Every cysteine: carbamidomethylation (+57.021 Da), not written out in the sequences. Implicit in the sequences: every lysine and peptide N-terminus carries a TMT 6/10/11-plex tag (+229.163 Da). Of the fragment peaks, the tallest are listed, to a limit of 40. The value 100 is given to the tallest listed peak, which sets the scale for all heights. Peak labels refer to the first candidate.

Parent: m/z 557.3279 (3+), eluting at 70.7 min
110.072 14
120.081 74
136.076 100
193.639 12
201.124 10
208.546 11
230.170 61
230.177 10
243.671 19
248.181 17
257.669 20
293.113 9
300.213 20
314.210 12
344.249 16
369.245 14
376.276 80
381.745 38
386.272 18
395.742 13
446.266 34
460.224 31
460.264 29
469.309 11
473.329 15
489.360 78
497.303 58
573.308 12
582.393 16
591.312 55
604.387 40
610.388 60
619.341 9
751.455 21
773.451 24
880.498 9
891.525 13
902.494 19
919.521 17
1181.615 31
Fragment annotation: 120.081 is F immonium, 136.076 is Y immonium, 193.639 is b1++, 230.170 is tag ion, 257.669 is b2++, 293.113 is internal YE, 314.210 is b3++, 376.276 is y1, 386.272 is b1, 395.742 is b4++, 460.264 is b5++, 489.360 is y2, 497.303 is b2-NH3, 591.312 is b7++, 604.387 is y3, 610.388 is b3-NH3, 751.455 is y4, 773.451 is b4-NH3, 880.498 is y5, 891.525 is a5, 902.494 is b5-NH3, 919.521 is b5, 1181.615 is b7
Ranking: {"RQLYEFDIK": "99%"}
PTMs: only the fixed ones
Mass error: +0.8 ppm
Protein: N-acetylglucosamine-6-sulfatase (GNS, P15586)
Position in protein: 341-349
Taxon: Homo sapiens
Observed mass: 1668.962 Da

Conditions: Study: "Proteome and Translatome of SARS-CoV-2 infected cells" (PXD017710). This sample is of Homo sapiens origin. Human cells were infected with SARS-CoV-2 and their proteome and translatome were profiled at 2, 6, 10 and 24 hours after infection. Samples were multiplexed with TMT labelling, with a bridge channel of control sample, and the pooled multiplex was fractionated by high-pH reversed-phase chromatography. Sample details: run type: fraction series; material: cells; fraction: 5. Proteins were cut into peptides with trypsin. Setup: Q Exactive HF, HCD.